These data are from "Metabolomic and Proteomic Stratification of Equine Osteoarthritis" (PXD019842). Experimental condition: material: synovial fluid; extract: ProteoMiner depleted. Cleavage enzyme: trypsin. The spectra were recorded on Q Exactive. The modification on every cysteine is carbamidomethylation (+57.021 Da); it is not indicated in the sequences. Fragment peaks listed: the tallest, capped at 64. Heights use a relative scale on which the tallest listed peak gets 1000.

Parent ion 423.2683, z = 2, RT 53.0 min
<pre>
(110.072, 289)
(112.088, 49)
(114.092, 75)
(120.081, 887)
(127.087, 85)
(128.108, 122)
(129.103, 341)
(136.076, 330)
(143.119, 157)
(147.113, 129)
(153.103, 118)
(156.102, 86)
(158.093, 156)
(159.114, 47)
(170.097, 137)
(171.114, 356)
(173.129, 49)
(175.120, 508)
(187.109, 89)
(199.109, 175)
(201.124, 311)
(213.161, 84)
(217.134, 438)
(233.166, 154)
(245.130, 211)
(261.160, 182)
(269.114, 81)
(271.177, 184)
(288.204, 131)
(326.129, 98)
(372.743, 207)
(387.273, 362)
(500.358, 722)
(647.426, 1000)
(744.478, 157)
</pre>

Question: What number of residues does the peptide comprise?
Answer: 7 residues long.

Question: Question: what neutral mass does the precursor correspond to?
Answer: The expression (m/z − 1.00728) × 2 evaluates to 844.522 Da.

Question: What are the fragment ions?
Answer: 175.120 y1 +R, 288.204 y2 +L, 387.273 y3 +V, 500.358 y4 +L, 647.426 y5 +F, 744.478 y6 +P, 372.743 y6++, 199.109 b2 +TP, 158.093 y1-NH3, 271.177 y2-NH3, 171.114 a2, 213.161 int(LV), 217.134 int(PF-CO), 233.166 int(FL-CO), 245.130 int(PF), 261.160 int(FL), 112.088 Imm-R-NH3, 120.081 Imm-F

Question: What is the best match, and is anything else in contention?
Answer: TPFLVLR, 0.99

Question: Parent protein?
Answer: Lysyl oxidase homolog (LOX, A0A3Q2H482), residues 89 to 95.

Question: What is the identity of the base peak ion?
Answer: mz=647.426; ion=y5; description=the last 5 residues (FLVLR), charge 1+

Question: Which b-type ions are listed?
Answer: b2.

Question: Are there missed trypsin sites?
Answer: No, none.